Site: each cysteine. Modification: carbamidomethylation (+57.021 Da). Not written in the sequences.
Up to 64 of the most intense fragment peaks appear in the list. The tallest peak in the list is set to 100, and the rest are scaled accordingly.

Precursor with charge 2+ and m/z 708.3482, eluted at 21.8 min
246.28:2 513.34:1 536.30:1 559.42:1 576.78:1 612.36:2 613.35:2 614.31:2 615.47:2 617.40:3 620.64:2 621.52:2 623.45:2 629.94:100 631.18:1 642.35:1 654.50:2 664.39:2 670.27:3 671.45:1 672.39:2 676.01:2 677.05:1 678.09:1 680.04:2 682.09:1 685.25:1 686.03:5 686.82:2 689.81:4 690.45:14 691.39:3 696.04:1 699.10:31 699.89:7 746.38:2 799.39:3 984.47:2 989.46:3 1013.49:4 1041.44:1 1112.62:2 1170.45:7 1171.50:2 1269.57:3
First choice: [+42.0106]-DLRGGEEGQGEVK
Reliability: 80%
Measured neutral mass: 1414.682 Da
Peak annotations: 246.28 [y2] | 617.40 [y6] | 629.94 [y12++] | 670.27 [b6] | 671.45 [b6 isotope] | 699.10 [p-H2O++] | 799.39 [b7] | 984.47 [b9] | 989.46 [y10] | 1013.49 [a10] | 1041.44 [b10] | 1170.45 [b11] | 1171.50 [b11 isotope] | 1269.57 [b12]

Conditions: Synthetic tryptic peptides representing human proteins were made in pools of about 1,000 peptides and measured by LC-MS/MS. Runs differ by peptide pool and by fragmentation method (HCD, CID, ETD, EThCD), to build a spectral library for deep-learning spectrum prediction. The sample: run type: standard; material: synthetic tryptic peptide pool. Tandem mass spectra were obtained on Orbitrap Fusion ETD by means of CID fragmentation. Fragment tolerance: 0.5 m/z. Origin: chemical peptide synthesis.